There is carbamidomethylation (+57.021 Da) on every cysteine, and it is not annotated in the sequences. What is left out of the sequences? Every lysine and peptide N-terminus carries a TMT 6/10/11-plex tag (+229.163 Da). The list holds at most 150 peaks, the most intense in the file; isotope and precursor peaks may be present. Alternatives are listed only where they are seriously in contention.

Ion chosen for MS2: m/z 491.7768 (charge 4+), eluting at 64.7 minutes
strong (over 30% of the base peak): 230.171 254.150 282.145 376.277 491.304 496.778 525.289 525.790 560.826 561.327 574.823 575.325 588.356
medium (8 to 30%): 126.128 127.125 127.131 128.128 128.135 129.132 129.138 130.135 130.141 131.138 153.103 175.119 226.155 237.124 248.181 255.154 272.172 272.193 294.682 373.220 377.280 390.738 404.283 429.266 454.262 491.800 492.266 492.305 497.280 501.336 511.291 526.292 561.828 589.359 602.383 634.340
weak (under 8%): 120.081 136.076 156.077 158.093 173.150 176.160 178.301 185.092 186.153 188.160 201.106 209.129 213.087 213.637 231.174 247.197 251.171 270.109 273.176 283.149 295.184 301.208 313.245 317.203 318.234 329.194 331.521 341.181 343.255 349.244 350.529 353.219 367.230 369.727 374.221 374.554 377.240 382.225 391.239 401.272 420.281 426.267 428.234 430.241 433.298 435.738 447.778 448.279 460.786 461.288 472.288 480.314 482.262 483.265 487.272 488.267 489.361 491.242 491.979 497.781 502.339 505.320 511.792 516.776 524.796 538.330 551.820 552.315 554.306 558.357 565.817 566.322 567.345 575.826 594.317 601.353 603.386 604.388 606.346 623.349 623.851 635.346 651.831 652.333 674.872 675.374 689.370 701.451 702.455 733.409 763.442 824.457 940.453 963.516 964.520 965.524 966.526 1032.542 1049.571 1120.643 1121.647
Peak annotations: b8(2+) = 525.289; GVP internal = 254.150; y1 = 376.277; cleaved tag = 230.171; y3 = 588.356; b8(2+)+i = 525.790; b7(2+) = 496.778; b9(2+) = 574.823; b9(2+)+i = 575.325; reporter = 130.141; reporter = 129.132; reporter = 128.135; b7(2+)+i = 497.280; reporter = 129.138; reporter = 127.131; reporter = 130.135; reporter = 126.128; reporter = 127.125; reporter = 131.138; reporter = 128.128; y3+i = 589.359; y3(2+) = 294.682; GVP internal+i = 255.154; b5(2+) = 390.738; b8(2+)+2i = 526.292; y1+i = 377.280; b2 = 454.262; b10(2+)+i = 623.851; prec-H2O(4+) = 487.272; b10(2+) = 623.349; b5-NH3(2+) = 382.225; b9(2+)+2i = 575.826; cleaved tag+i = 231.174; b5(2+)+i = 391.239; y3(2+)+i = 295.184; b5-NH3 = 763.442; b8(3+) = 350.529; b8-NH3(2+) = 516.776; b3 = 567.345; b7(2+)+2i = 497.781; b8 = 1049.571; b7(3+) = 331.521; b1 = 317.203; b7-NH3(2+) = 488.267; a2 = 426.267; b8-NH3 = 1032.542; PDG internal = 270.109; b9-H2O(2+) = 565.817
Possible peptides:
1) SHLGRPDGVPMPDK (99%)
Mods: only the fixed ones
Formula: C80[13C]8H144N22[15N]2O24S
Calculated monoisotopic mass: 1963.0715 Da
Mass error: +3.3 ppm
Explained intensity: 55%
Termini: one end was not made by the enzyme
Residues the ladder does not order: G4-R5, P6-D7, P12-D13

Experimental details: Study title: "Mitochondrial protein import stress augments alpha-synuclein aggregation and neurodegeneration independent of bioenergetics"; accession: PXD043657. Origin (species): Mus musculus. Sample details: material: spinal cord, Triton X-100 insoluble fraction; extract: 0.5% Triton X-100 insoluble fraction. Enzyme: trypsin. The spectra were recorded on Orbitrap Fusion Lumos.